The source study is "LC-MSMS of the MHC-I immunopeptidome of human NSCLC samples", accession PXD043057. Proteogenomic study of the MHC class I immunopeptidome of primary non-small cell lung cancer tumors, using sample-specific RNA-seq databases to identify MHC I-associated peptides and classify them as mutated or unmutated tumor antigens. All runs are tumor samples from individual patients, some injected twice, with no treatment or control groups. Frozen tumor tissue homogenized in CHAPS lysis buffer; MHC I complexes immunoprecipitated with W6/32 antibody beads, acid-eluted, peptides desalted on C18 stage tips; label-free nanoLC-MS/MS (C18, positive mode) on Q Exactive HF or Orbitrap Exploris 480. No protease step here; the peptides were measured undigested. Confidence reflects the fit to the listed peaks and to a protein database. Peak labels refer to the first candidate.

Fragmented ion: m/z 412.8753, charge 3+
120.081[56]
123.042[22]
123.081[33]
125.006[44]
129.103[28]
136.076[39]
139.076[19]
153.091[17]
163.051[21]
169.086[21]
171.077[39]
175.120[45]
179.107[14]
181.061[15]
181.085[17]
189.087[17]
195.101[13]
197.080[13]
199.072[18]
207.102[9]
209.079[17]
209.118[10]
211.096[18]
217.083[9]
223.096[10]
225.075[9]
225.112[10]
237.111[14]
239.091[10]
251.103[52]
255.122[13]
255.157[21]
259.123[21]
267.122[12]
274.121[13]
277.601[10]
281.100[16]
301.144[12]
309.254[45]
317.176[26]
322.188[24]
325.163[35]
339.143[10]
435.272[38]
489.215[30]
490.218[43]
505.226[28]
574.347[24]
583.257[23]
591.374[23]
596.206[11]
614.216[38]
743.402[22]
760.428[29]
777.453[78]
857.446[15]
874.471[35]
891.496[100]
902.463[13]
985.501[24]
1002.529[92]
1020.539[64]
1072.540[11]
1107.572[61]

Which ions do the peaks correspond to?
175.120 y1 +R; 322.188 y2 +F; 435.272 y3 +I; 591.374 y4 +R; 777.453 y5 +W; 891.496 y6 +N; 1020.539 y7 +E; 1107.572 y8 +S; 217.083 b2 +ES; 574.347 y4-NH3; 760.428 y5-NH3; 874.471 y6-NH3; 1002.529 y7-H2O; 199.072 b2-H2O; 189.087 a2; 120.081 imm(F)

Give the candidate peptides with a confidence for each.
ESENWRIFR, very high, 99%

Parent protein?
GRB10-interacting GYF protein 2 (GIGYF2, Q6Y7W6), residues 200 to 208.